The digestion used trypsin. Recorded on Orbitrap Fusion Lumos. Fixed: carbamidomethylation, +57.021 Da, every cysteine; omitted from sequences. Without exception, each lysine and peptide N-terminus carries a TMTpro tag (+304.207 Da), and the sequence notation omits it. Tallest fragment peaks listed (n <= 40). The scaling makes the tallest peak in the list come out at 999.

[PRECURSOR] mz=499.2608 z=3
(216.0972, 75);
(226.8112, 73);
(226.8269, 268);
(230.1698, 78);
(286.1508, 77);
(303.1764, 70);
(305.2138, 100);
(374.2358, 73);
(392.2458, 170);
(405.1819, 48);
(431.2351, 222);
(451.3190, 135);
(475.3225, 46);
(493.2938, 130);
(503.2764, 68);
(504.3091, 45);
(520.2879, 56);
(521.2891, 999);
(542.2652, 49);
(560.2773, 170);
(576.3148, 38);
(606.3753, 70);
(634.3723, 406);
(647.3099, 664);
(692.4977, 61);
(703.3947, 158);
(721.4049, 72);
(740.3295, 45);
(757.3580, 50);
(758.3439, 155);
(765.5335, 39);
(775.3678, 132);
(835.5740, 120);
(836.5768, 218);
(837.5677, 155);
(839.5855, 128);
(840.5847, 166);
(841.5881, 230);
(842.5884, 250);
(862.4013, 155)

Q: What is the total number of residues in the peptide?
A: Peptide length = 10 residues.

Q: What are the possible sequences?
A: SELSQSEQQR
How sure: very high, 99%

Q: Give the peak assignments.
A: 216.10: int(SQ) | 286.15: y2-NH3 | 303.18: y2 | 305.21: cleaved tag | 392.25: b1 | 431.24: y3 | 493.29: a2 | 503.28: b2-H2O | 521.29: b2 | 542.27: y4-H2O | 560.28: y4 | 606.38: a3 | 634.37: b3 | 647.31: y5 | 703.39: b4-H2O | 721.40: b4 | 757.36: y6-H2O | 758.34: y6-NH3 | 775.37: y6 | 862.40: y7